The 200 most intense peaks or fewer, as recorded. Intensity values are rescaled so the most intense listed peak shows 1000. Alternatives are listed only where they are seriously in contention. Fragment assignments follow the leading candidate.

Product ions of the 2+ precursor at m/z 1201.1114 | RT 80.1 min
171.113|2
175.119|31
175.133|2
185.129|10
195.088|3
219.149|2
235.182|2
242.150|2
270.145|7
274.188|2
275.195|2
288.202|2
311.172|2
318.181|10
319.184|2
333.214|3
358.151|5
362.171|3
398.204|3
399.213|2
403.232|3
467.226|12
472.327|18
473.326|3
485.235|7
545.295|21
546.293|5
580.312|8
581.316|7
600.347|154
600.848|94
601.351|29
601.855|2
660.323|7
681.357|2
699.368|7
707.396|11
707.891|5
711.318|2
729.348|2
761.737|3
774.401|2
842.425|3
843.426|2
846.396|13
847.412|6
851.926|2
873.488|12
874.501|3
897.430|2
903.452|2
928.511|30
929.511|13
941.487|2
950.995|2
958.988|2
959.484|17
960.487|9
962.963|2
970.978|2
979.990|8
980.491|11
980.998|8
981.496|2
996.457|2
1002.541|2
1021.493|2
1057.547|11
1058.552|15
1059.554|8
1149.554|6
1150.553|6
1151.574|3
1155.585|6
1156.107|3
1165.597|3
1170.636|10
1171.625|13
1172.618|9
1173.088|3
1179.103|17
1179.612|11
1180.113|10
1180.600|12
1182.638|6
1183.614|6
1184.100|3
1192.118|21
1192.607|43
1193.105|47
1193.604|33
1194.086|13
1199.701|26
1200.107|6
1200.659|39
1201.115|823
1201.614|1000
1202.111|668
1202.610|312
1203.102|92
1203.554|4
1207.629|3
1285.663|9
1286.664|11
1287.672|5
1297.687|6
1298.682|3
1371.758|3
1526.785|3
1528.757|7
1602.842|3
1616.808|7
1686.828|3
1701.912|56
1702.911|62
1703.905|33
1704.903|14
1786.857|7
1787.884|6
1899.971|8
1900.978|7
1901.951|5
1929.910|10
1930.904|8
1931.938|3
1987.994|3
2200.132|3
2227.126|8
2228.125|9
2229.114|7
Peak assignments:
y1	175.12
y2	288.20
y4	472.33
y8	873.49
y11++	600.35
y13++	707.40
y15++	851.93
y17++	958.99
b2	270.15
b3	398.20
b4	485.24
b6	699.37
b13	1528.76
b15	1686.83
b17	1929.91
b20	2227.13
y11-NH3	1182.64
y12-NH3	1297.69
y16-NH3	1786.86
y17-NH3	1899.97
y19-H2O++	1057.55
b4-H2O	467.23
b5-H2O	580.31
b6-H2O	681.36
a2	242.15
precursor-H2O++	1192.12
precursor-NH3++	1192.61
precursor++	1201.12
GL internal	171.11
AL internal	185.13
y4 M+1	473.33
y11++ M+1	600.85
y11++ M+2	601.35
y11++ M+3	601.86
y13++ M+1	707.89
precursor-NH3++ M+1	1193.11
precursor-NH3++ M+2	1193.60
precursor++ M+1	1201.61
precursor++ M+2	1202.11
precursor++ M+3	1202.61
y12-NH3 M+1	1298.68
y17-NH3 M+1	1900.98
b17 M+1	1930.90
b20 M+1	2228.13
b20 M+2	2229.11
Peptide: [Formyl]-QIQSLTC[Carbamidomethyl]EVDGLRGTNEALLR
Match confidence: 90%
PTMs: formylation on the N-terminus and carbamidomethylation on C7; Chemical formula: C99H169N31O36S; Monoisotopic mass: 2400.2067 Da; Precursor mass error: +0.6 ppm; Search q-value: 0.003; Residues whose order the peaks leave open: Q1-I2, L5-T6, C7-E8, V9-D10, G11-R13, G14-T15, N16-E17, A18-L19

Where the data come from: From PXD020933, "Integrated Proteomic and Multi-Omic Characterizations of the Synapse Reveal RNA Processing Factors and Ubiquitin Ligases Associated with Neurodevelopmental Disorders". Species in the dataset: Homo sapiens and Mus musculus. PSD fractionation (sucrose/Triton/deoxycholate) or antibody immunoprecipitation from cortex lysate; SDS-PAGE, gel slices trypsin-digested, peptides extracted, stage-tip desalting; nanoLC (EASY-nLC1200) on Q Exactive Plus Orbitrap. Recorded for this sample: strain: hiPSC-derived induced neurons; material: induced neurons; time: 3 weeks; extract: postsynaptic density fraction. Digestion was done with trypsin. The peptide ions were fragmented by HCD.